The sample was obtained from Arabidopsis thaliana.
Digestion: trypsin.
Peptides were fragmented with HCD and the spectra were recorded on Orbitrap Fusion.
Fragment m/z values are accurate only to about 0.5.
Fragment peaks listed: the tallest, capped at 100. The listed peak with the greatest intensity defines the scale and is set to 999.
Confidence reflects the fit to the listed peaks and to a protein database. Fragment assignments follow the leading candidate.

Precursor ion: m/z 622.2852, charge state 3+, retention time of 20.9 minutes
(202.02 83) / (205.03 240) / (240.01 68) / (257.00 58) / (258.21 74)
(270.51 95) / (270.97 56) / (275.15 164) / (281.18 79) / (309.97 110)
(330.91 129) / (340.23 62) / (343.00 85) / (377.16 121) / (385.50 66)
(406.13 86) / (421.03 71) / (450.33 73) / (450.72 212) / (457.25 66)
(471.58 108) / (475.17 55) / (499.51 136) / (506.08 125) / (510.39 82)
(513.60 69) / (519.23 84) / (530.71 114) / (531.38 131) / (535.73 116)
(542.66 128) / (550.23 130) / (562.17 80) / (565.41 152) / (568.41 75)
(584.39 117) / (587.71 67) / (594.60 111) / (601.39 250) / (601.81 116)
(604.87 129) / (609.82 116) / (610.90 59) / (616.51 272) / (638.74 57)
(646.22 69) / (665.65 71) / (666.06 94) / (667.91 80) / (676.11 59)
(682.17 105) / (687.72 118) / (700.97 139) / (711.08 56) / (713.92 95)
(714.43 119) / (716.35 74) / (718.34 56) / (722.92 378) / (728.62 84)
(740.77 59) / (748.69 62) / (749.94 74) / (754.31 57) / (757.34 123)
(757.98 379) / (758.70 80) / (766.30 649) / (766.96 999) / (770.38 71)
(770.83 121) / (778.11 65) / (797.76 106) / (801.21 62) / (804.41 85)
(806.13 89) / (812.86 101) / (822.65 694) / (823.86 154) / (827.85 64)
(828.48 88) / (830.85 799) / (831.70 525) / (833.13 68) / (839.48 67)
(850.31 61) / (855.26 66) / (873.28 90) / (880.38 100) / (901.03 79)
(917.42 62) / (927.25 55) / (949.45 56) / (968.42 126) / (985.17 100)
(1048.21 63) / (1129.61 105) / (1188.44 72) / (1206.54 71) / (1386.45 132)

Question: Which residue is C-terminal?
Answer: Residue: lysine (K).

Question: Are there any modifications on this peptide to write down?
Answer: No.

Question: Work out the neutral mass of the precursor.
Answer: Neutral mass = 3 × (m/z − 1.00728) = 1863.834 Da.

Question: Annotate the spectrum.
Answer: 275.15 y(2) +QK; 531.38 y(4) +QQ; 601.39 y(9)++; 666.06 y(10)++ +E; 722.92 y(11)++ +N; 766.30 y(12)++ +S; 830.85 y(13)++ +E; 205.03 b(2) +GF; 421.03 b(4) +ES; 949.45 b(8); 475.17 b(8)++; 1206.54 b(10) +QE; 667.91 b(11)++ +Q; 258.21 y(2)-NH3; 770.38 y(6)-H2O; 646.22 b(6)-H2O; 1188.44 b(10)-H2O; 616.51 prec-H2O+++

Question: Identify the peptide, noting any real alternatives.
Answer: GFESNEREQEQQQQK [secure, 99%]

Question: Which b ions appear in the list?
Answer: b2, b4, b8, b10 and b11.

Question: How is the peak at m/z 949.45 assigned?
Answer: It is b(8) at m/z 949.45: the first 8 residues (GFESNERE), charge 1+.

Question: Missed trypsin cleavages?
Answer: The enzyme failed to cut after R7, giving a count of 1.